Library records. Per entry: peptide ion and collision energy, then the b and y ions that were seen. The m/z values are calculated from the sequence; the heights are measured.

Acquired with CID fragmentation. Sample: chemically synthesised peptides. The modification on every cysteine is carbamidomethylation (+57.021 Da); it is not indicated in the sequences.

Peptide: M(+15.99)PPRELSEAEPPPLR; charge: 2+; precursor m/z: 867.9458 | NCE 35
245.095, 0.1 b2
288.203, 0.6 y2
342.148, 0.6 b3
385.256, 2.1 y3
390.224, 0.5 y7^2
414.208, 0.5 b7^2
482.309, 1.9 y4
498.249, 1.3 b4
498.261, 1.3 y9^2
514.247, 0.8 b9^2
554.803, 1.1 y10^2
578.769, 1.4 b10^2
579.361, 100.0 y5
619.325, 1.3 y11^2
627.292, 1.9 b5
627.295, 1.9 b11^2
675.822, 0.8 b12^2
697.375, 1.0 y12^2
708.404, 2.0 y6
724.348, 1.8 b13^2
740.376, 2.6 b6
745.902, 22.4 y13^2
779.441, 9.3 y7
827.408, 13.5 b7
908.484, 1.5 y8
956.451, 8.3 b8
995.516, 3.3 y9
1027.488, 3.6 b9
1108.600, 3.2 y10
1156.530, 70.5 b10
1237.642, 3.3 y11
1253.583, 1.5 b11
1350.636, 0.5 b12
1393.743, 0.4 y12
1447.689, 0.1 b13
1490.796, 0.1 y13
1560.773, 1.9 b14
1587.849, 0.2 y14

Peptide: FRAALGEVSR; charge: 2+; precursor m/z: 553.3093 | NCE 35
175.119, 14.6 y1
262.151, 5.2 y2
274.145, 3.5 y5^2
280.171, 0.2 b5^2
304.177, 20.6 b2
308.682, 0.5 b6^2
361.219, 53.3 y3
366.206, 0.3 y7^2
373.203, 2.2 b7^2
375.214, 4.8 b3
401.725, 3.4 y8^2
422.737, 1.6 b8^2
446.251, 6.7 b4
466.253, 3.5 b9^2
479.775, 10.0 y9^2
490.262, 4.6 y4
547.283, 27.7 y5
559.335, 6.2 b5
616.357, 8.4 b6
660.367, 27.9 y6
731.405, 33.7 y7
745.399, 88.2 b7
802.442, 100.0 y8
844.468, 27.9 b8
931.500, 19.9 b9
958.543, 1.4 y9

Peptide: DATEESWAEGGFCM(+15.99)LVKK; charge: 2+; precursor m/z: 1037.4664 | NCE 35
374.276, 2.0 y3
417.162, 1.1 b4
487.360, 2.8 y4
528.272, 2.1 y9^2
546.204, 4.4 b5
628.312, 1.1 y11^2
633.236, 4.8 b6
634.396, 3.9 y5
764.868, 1.4 y13^2
794.426, 3.5 y6
819.316, 3.8 b7
829.389, 1.5 y14^2
890.353, 16.2 b8
893.911, 4.6 y15^2
941.495, 8.5 y7
944.434, 8.1 y16^2
964.414, 15.5 b17^2
979.953, 6.0 y17^2
998.516, 12.8 y8
1019.395, 100.0 b9
1055.538, 26.1 y9
1076.417, 1.9 b10
1133.438, 2.1 b11
1184.580, 25.7 y10
1255.617, 30.1 y11
1280.507, 1.9 b12
1441.697, 10.2 y12
1528.729, 6.3 y13
1587.573, 1.0 b14
1657.771, 1.7 y14
1786.814, 1.4 y15
1799.725, 2.9 b16
1927.820, 1.7 b17